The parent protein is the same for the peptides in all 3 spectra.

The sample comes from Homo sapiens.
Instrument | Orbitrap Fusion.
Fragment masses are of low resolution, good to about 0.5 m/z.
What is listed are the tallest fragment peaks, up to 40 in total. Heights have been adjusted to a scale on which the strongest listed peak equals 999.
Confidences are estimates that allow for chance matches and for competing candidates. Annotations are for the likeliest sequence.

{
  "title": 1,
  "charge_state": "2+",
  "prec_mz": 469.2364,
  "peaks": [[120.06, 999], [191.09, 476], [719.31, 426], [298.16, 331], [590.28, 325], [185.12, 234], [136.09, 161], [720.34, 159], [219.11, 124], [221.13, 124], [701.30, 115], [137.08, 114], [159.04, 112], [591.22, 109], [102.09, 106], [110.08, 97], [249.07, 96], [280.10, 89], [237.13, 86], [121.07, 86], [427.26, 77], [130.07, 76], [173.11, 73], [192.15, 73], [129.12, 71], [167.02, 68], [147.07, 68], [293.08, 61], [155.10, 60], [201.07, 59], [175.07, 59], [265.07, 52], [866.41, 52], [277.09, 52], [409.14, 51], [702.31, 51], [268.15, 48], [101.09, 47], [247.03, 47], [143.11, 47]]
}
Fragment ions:
imm(F)	120.06
a2	191.09
y5	719.31
y2	298.16
y4	590.28
y1	185.12
imm(Y)	136.09
y5 13C	720.34
b2	219.11
y5-H2O	701.30
y4 13C	591.22
y2-H2O	280.10
y3	427.26
y1-H2O	167.02
b2-H2O	201.07
y6	866.41
y3-H2O	409.14
Rank 1: AFEYEIR[+10.0083] - 99%

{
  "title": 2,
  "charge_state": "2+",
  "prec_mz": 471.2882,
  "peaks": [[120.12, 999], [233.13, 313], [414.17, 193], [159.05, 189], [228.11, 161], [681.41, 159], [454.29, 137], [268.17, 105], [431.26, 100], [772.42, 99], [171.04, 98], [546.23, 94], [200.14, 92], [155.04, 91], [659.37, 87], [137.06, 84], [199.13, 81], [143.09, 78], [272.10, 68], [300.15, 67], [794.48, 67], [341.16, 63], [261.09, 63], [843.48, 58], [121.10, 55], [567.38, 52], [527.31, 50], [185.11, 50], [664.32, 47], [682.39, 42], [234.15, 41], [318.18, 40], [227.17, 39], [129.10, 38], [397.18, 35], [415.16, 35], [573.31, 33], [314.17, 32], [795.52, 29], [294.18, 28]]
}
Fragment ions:
a2	233.13
imm(W)	159.05
y5	681.41
y3	454.29
y2	268.17
y1	155.04
y1-H2O	137.06
y6	794.48
y5(2+)	341.16
b2	261.09
y4	567.38
y5-NH3	664.32
y5 13C	682.39
y6 13C	795.52
Rank 1: FLNLWLK[+8.0142] - 99%

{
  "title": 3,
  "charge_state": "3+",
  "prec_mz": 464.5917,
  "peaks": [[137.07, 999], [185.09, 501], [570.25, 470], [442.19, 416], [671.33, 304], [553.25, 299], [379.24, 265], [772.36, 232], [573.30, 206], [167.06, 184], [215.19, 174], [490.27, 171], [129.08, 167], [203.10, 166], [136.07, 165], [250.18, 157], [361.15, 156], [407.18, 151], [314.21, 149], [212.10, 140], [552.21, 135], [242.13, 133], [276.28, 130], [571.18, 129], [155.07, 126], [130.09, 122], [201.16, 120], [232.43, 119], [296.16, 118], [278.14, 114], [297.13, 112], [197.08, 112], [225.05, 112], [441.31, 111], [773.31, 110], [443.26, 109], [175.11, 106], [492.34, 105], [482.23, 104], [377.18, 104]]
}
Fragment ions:
y1	185.09
y4	570.25
y3	442.19
y5	671.33
y4-NH3	553.25
b3	379.24
y6	772.36
y1-H2O	167.06
b2	250.18
b6(2+) or b3-H2O	361.15
y2	314.21
y4-H2O	552.21
y4 13C	571.18
y2-H2O	296.16
y6 13C	773.31
y3 13C	443.26
b4	492.34
Rank 1: LK[+8.0142]EIQTTQQER[+10.0083] - 99%

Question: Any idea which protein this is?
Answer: Mitotic checkpoint serine/threonine-protein kinase BUB1 beta (BUB1B, O60566).

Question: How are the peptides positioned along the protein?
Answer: AFEYEIR (61-67), FLNLWLK (121-127), LKEIQTTQQER (453-463).

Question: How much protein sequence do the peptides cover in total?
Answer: 25 of 1050 residues; coverage 2%.